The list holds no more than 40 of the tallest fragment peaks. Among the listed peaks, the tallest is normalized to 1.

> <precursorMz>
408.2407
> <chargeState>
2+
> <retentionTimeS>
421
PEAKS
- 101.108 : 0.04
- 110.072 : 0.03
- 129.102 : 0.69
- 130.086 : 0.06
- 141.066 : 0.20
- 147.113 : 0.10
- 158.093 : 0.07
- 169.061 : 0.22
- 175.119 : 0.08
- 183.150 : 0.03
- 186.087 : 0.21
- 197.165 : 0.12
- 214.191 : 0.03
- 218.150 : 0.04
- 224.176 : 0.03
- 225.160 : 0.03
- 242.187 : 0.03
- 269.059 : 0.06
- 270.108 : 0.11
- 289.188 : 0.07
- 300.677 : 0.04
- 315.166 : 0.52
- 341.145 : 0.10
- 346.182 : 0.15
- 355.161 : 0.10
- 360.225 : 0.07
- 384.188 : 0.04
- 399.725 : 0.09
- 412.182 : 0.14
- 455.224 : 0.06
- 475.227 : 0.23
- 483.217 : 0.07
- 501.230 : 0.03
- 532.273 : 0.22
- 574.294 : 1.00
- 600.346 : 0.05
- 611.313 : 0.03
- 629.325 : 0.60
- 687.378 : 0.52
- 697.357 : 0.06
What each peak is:
| m/z | ion |
|---|---|
| 175.119 | y1 |
| 346.182 | y3 |
| 475.227 | y4 |
| 574.294 | y5 |
| 687.378 | y6 |
| 242.187 | b2 |
| 158.093 | y1-NH3 |
| 224.176 | b2-H2O |
| 225.160 | b2-NH3 |
| 101.108 | a1 |
| 214.191 | a2 |
| 399.725 | parent-NH3²⁺ |
Candidate peptides:
1. KIVEGNR, probability 0.99
PTMs: none; Calculated mass: 814.4661 Da; Error: +0.9 ppm; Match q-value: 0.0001; Protein match: Uncharacterized protein (Amuc_1663, B2UM37); Protein's organism: Akkermansia muciniphila

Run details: The sample comes from Akkermansia muciniphila ATCC BAA-835. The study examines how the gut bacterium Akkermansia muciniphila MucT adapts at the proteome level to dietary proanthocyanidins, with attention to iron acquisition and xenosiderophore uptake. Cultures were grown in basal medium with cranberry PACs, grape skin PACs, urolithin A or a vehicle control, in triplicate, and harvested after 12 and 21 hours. Recorded for this sample: strain: MucT (ATCC BAA-835); material: cells; medium: basal medium; treatment: vehicle control; time: 21 h. The digestion used trypsin. Run on Orbitrap Exploris 480, fragmented with HCD.